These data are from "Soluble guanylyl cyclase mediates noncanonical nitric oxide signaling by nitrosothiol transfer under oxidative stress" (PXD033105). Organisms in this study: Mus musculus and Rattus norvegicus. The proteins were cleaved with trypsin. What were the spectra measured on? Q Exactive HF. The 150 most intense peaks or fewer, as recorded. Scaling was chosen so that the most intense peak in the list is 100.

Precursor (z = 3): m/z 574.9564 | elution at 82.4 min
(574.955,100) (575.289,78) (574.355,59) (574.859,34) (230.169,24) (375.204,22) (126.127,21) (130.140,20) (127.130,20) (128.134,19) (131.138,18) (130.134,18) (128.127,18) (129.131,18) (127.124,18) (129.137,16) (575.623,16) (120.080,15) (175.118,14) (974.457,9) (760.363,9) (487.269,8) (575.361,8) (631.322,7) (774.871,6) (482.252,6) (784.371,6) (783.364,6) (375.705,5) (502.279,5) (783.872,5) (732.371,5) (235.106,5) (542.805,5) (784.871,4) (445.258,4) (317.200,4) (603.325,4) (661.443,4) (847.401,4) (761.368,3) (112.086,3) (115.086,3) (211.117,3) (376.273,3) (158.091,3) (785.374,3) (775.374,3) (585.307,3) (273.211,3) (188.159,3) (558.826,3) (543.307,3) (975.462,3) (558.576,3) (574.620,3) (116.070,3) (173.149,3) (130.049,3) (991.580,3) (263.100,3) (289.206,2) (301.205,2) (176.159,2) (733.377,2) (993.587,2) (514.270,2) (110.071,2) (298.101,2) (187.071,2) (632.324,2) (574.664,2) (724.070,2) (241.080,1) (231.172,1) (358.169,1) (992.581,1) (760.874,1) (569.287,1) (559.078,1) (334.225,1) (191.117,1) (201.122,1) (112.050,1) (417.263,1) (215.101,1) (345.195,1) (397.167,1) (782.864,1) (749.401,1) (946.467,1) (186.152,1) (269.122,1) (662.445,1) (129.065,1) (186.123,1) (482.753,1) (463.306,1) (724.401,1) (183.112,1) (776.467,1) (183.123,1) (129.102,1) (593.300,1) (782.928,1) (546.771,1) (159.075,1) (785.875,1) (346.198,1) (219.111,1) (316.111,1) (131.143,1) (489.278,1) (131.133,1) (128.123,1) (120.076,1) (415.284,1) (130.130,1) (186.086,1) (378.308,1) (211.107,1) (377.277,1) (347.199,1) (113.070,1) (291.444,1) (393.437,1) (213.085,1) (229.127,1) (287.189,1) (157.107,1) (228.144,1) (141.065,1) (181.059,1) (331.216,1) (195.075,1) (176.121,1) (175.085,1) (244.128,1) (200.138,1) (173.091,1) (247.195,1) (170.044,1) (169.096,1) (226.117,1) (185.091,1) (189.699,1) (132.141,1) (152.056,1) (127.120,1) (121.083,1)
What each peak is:
175.118 → y1 +R
749.401 → y6
482.252 → y8++ +VD
546.771 → y9++ +E
317.200 → b1 +[+229.1629]-S
445.258 → b2 +Q
502.279 → b3 +G
631.322 → b4 +E
760.363 → b5 +E
974.457 → b7 +VD
774.871 → b12++
157.107 → y1-H2O
158.091 → y1-NH3
358.169 → y3-NH3
514.270 → y4-NH3
585.307 → y5-NH3
732.371 → y6-NH3
847.401 → y7-NH3
946.467 → y8-NH3
289.206 → a1
417.263 → a2
603.325 → a4
574.955 → p+++
159.075 → internal-GE-CO
186.086 → internal-QG
187.071 → internal-GE
191.117 → internal-FA-CO
215.101 → internal-VD
219.111 → internal-FA
228.144 → internal-AR
235.106 → internal-DF-CO
263.100 → internal-DF
298.101 → internal-GEE-H2O
316.111 → internal-GEE
112.086 → imm. R-NH3
120.080 → imm. F
230.169 → intact tag
126.127 → reporter
127.120 → reporter
127.124 → reporter
127.130 → reporter
128.123 → reporter
128.127 → reporter
128.134 → reporter
129.131 → reporter
129.137 → reporter
130.130 → reporter
130.134 → reporter
130.140 → reporter
131.133 → reporter
131.138 → reporter
131.143 → reporter
121.083 → imm. F M+1
132.141 → reporter M+1
176.121 → y1 M+1
231.172 → intact tag M+1
482.753 → y8++ M+1
575.289 → p+++ M+1
575.623 → p+++ M+2
632.324 → b4 M+1
733.377 → y6-NH3 M+1
761.368 → b5 M+1
775.374 → b12++ M+1
975.462 → b7 M+1
Proposed sequence: [+229.1629]-SQGEEVDFARAER
Assignment confidence: 0.99
Chemical formula: C69[13C]4H116N21[15N]O26; Precursor error: -3.6 ppm; Share of listed intensity explained: 68%; Bond coverage: 7 of 12; Residues whose order the peaks leave open: V6-D7, F8-E12